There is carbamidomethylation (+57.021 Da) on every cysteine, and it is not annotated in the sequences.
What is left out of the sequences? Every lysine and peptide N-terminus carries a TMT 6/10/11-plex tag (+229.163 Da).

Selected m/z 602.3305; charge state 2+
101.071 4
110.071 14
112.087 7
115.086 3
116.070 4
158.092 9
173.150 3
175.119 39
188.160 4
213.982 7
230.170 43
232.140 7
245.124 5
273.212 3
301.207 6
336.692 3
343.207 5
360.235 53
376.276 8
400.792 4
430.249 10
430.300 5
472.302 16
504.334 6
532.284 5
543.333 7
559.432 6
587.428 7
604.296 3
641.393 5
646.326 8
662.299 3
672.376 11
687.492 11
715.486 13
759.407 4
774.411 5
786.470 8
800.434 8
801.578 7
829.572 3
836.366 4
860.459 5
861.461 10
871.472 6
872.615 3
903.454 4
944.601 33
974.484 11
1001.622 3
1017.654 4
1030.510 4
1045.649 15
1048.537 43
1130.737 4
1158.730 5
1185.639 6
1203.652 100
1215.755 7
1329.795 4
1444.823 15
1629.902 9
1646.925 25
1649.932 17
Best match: AEIEQAASR (prob. 0.99)
Modifications: only the fixed ones
Chemical formula: C47[13C]4H87N14[15N]O18
Theoretical neutral mass: 1202.6458 Da
Precursor error: +0.5 ppm
Explained intensity: 38%
Backbone bonds with an ion: 7 of 8
Organism: Homo sapiens
Observed mass: 1202.646 Da
Ion assignments:
precursor+ 1203.652
tag ion 230.170
y1+ 175.119
b4+ 672.376
b2+ 430.249
y1-NH3+ 158.092
b5+ 800.434
b3+ 543.333
R-NH3 immonium 112.087
b6+ 871.472
b1+ 301.207
y7+ 774.411
y5+ 532.284
y2-NH3+ 245.124
y8+ 903.454
Q immonium 101.071
a1+ 273.212

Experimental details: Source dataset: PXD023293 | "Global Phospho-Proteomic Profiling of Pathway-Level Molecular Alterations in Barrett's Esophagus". The biological source of the sample is Homo sapiens. The protease here was trypsin. Data were collected on Q Exactive HF-X. Note that fragments of known charge are reported as if singly charged.